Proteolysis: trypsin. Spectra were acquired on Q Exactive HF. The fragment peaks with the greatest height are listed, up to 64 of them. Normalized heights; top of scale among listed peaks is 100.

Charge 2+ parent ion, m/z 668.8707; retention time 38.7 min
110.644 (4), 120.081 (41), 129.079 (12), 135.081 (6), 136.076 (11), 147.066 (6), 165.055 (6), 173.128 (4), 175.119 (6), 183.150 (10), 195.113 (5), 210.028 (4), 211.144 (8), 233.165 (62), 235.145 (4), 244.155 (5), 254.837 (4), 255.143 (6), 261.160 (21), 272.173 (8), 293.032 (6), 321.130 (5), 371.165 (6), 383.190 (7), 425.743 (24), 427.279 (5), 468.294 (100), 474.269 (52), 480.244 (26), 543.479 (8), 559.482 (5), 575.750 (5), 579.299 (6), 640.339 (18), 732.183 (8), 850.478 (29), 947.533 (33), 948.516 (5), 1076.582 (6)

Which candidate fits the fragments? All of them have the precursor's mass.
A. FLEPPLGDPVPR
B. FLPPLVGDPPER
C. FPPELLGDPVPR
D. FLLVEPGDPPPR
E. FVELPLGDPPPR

FLEPPLGDPVPR, labeled A.

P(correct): 99%
Annotation: 175.119 y1 | 272.173 y2 | 468.294 y4 | 640.339 y6 | 850.478 y8 | 425.743 y8^2 | 947.533 y9 | 474.269 y9^2 | 1076.582 y10 | 261.160 b2 | 255.143 y2-NH3 | 233.165 a2 | 183.150 int PL-CO | 195.113 int PP | 211.144 int PL | 383.190 int PLGD | 480.244 int PPLGD | 120.081 imm F